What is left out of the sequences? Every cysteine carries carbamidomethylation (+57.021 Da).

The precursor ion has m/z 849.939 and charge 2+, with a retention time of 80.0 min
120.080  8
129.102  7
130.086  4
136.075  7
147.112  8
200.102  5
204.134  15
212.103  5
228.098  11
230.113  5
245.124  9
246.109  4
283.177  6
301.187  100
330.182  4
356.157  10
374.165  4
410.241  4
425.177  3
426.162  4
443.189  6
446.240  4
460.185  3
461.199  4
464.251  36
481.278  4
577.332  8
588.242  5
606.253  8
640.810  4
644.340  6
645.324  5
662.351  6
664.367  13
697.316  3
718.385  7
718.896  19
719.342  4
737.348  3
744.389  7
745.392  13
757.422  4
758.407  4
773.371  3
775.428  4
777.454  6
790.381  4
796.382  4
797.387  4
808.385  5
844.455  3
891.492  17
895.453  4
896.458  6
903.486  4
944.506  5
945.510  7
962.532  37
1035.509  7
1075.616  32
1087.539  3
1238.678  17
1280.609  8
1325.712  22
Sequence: SGTQSYLANLSLYPGK
Confidence: secure, 99%
Modifications: none
Bonds covered: 13 of 15
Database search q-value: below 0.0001
Species: Pisum sativum
Neutral mass: 1697.863 Da
Peaks accounted for:
129.102 y1-H2O
130.086 y1-NH3
136.075 immonium Y
147.112 y1
204.134 y2
212.103 int. TQ-H2O
228.098 b3-H2O
230.113 int. TQ
246.109 b3
283.177 y3-H2O
301.187 y3
356.157 b4-H2O
374.165 b4
443.189 b5-H2O
446.240 y4-H2O
461.199 b5
464.251 y4
577.332 y5
606.253 b6-H2O
664.367 y6
718.385 y13-H2O++
719.342 b7-H2O
737.348 b7
777.454 y7
790.381 b8-H2O
808.385 b8
891.492 y8
945.510 y9-NH3
962.532 y9
1035.509 b10
1075.616 y10
1238.678 y11
1325.712 y12

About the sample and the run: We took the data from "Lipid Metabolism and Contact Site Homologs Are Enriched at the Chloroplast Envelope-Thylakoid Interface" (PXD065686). The biological source of the sample is Lathyrus oleraceus. The sample: material: chloroplast membrane fraction; extract: sucrose gradient membrane fraction, in-gel tryptic digest. Proteins were cut into peptides with trypsin. Run on Orbitrap Eclipse.